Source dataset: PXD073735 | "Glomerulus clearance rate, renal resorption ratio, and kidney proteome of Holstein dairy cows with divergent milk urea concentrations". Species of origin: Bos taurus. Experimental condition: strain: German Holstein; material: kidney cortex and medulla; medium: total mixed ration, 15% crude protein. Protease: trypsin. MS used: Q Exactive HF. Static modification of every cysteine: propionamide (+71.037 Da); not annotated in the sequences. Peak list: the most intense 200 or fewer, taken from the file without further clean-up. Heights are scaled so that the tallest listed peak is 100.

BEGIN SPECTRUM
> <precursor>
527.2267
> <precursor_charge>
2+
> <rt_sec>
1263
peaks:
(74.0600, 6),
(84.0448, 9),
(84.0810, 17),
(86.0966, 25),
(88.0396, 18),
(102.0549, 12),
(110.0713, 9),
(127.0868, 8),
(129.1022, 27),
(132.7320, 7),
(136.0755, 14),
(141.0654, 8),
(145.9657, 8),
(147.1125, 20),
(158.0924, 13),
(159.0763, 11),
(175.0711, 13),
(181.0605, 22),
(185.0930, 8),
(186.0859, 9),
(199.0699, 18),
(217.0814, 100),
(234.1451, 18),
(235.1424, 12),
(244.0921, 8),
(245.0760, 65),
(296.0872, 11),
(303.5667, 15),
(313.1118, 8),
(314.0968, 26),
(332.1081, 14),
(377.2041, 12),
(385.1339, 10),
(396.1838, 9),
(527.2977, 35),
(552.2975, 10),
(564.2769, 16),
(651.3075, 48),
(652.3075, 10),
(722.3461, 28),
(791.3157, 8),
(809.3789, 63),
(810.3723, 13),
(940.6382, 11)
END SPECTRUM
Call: DESASGSWSK (very high, 99%)
Bond coverage: 6 of 9
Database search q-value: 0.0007
Species: Bos taurus
Measured neutral mass: 1052.439 Da
Stretches of unproven order: D1-E2, G6-W8
What each peak is: 84.0448 immonium E-H2O; 84.0810 immonium K-NH3; 88.0396 a1; 102.0549 immonium E; 129.1022 y1-H2O; 141.0654 int. SA-H2O; 147.1125 y1; 159.0763 int. SA; 217.0814 a2; 234.1451 y2; 245.0760 b2; 314.0968 b3-H2O; 332.1081 b3; 385.1339 b4-H2O; 396.1838 y8-H2O^2; 564.2769 y5; 651.3075 y6; 652.3075 y6 isotope; 722.3461 y7; 809.3789 y8